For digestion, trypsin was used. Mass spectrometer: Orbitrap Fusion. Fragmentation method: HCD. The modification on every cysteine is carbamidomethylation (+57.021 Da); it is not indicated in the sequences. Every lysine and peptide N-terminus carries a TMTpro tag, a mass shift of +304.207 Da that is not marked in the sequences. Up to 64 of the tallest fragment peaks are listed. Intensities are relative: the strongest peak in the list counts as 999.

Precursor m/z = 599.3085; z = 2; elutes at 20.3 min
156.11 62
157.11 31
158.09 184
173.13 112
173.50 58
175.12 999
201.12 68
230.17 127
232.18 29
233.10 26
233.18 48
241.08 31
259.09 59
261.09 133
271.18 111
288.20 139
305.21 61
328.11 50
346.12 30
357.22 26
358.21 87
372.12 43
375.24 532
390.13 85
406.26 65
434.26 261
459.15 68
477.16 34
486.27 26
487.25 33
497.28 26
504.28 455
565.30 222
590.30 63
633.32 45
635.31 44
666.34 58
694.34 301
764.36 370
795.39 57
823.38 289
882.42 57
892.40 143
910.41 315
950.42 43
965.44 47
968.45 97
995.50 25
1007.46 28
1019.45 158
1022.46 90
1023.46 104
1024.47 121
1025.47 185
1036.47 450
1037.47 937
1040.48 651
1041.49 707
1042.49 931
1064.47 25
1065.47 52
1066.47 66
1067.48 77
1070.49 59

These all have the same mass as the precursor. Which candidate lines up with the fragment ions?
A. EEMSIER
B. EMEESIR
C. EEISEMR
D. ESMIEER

It is B, EMEESIR. Number of matched b and y ions: 6 for A, 11 for B, 4 for C and 3 for D.

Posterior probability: 99%
Peak identities: 175.12 = y1, 375.24 = y3, 504.28 = y4, 764.36 = y6, 910.41 = b5, 694.34 = b3, 823.38 = b4, 434.26 = b1, 565.30 = b2, 158.09 = y1-NH3, 892.40 = b5-H2O, 288.20 = y2, 261.09 = internal ME, 173.13 = internal SI-CO, 271.18 = y2-NH3, 358.21 = y3-NH3, 390.13 = internal MEE, 201.12 = internal SI, 406.26 = a1, 590.30 = prec-H2O²⁺, 305.21 = whole tag, 259.09 = internal EE, 666.34 = a3, 882.42 = a5, 795.39 = a4, 328.11 = internal EES-H2O, 633.32 = y5, 372.12 = internal MEE-H2O, 477.16 = internal MEES, 487.25 = y4-NH3, 157.11 = y1-H2O, 241.08 = internal EE-H2O, 346.12 = internal EES, 357.22 = y3-H2O, 233.10 = internal ME-CO, 486.27 = y4-H2O